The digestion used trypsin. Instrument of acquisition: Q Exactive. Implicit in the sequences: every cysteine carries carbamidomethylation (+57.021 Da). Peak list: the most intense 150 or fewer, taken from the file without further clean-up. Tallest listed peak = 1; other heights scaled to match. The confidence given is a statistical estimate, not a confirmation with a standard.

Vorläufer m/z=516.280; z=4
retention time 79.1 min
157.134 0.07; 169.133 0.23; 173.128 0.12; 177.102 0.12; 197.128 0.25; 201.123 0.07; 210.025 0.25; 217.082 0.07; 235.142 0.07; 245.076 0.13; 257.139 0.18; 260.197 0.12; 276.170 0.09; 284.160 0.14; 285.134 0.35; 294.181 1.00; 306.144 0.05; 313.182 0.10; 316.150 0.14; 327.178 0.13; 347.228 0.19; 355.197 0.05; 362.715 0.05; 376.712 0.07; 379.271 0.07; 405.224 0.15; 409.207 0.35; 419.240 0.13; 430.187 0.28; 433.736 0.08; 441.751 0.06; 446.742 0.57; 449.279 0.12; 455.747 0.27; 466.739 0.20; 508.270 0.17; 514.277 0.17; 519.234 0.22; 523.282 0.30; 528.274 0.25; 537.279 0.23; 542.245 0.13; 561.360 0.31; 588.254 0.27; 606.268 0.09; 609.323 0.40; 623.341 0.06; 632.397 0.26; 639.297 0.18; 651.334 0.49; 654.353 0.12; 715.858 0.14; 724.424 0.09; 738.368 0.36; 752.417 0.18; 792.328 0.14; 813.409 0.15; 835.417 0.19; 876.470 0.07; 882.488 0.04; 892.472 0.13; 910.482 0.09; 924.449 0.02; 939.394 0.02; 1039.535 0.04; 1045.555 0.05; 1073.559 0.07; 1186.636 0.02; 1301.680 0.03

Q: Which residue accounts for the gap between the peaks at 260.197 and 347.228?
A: A gap of 87.031 fits serine (S), residue mass 87.032.

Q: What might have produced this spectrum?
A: YVRPHVGTYLDEAITSIK, probability 99%

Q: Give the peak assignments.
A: 260.197: y2 | 347.228: y3 | 561.360: y5 | 632.397: y6 | 876.470: y8 | 419.240: b3 | 327.178: b5^2 | 752.417: b6 | 376.712: b6^2 | 405.224: b7^2 | 910.482: b8 | 455.747: b8^2 | 1073.559: b9 | 537.279: b9^2 | 1186.636: b10 | 651.334: b11^2 | 715.858: b12^2 | 892.472: b8-H2O | 446.742: b8-H2O^2 | 528.274: b9-H2O^2 | 235.142: a2 | 724.424: a6 | 882.488: a8 | 1045.555: a9

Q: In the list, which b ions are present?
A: b3, b5, b6, b7, b8, b9, b10, b11 and b12.

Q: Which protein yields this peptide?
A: Apolipoprotein A-II (LOC106605687, A0A1S3RYP1), residues 157 to 174 (other genes whose proteins hold it: 1).